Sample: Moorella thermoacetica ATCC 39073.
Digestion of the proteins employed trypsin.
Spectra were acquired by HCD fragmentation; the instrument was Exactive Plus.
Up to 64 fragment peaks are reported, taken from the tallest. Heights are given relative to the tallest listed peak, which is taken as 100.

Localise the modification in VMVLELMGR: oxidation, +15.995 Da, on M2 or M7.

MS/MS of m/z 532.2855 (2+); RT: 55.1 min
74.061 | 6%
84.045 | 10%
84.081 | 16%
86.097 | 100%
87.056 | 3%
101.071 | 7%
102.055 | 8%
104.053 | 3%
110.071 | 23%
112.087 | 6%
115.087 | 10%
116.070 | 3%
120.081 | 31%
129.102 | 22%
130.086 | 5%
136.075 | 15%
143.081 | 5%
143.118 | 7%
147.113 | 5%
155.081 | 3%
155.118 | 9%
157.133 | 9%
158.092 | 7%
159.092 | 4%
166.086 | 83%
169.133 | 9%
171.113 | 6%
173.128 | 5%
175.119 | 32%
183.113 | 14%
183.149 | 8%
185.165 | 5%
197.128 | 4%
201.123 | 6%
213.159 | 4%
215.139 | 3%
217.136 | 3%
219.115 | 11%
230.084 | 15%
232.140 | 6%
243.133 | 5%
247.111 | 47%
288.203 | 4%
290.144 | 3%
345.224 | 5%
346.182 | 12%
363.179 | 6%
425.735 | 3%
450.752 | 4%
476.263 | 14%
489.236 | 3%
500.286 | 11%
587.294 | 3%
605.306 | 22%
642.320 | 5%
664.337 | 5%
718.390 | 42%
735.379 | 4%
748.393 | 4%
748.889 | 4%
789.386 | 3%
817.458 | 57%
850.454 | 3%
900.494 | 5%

M2 is the site: VM[Oxidation]VLELMGR. ion(s): b2 at 247.111, y6 at 718.390 and y7 at 817.458 | fits: M2 | does not fit: M7.

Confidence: confident, 99%
What each peak is:
imm. E-H2O 84.045
imm. L/I 86.097
imm. E 102.055
imm. M 104.053
imm. R-NH3 112.087
y1-NH3 158.092
y1 175.119
b2-CH4SO 183.113
internal VL-CO 185.165
internal VL 213.159
internal LE-CO 215.139
a2 219.115
y2 232.140
internal LE 243.133
b2 247.111
b3 346.182
y3 363.179
y4 476.263
internal M[Oxidation]VLE 489.236
prec-CH4SO++ 500.286
y5-H2O 587.294
y5 605.306
y6 718.390
y7 817.458
y8-CH4SO 900.494